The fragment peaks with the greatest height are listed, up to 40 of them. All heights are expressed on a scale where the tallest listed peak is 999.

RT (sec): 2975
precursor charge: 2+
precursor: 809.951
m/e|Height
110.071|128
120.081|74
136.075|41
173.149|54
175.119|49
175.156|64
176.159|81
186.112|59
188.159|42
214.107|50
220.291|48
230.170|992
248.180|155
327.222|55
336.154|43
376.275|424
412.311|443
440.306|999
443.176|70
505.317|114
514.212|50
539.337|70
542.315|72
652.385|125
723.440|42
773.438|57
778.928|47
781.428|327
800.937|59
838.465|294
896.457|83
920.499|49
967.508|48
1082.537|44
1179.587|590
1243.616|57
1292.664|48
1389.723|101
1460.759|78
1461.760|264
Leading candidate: [+229.1629]-PLPWDEFEK[+229.1629] 99%
Intensity explained: 74%
Bond coverage: 8 of 8
Stretches of unproven order: none
Fragment annotation: 440.306 (b2) | 230.170 (whole tag) | 1179.587 (y7) | 412.311 (a2) | 376.275 (y1) | 781.428 (y4) | 838.465 (b5) | 652.385 (y3) | 505.317 (y2) | 896.457 (y5) | 120.081 (imm. F) | 800.937 (precursor-H2O++) | 1243.616 (b8) | 327.222 (b1) | 1292.664 (y8) | 967.508 (b6) | 1082.537 (y6) | 723.440 (b4)

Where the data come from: Sample source (organism): Oceanidesulfovibrio marinus. Experimental condition: run type: fraction series; strain: CS1; material: cells. Proteins were digested with trypsin. These are HCD spectra acquired on Q Exactive Plus.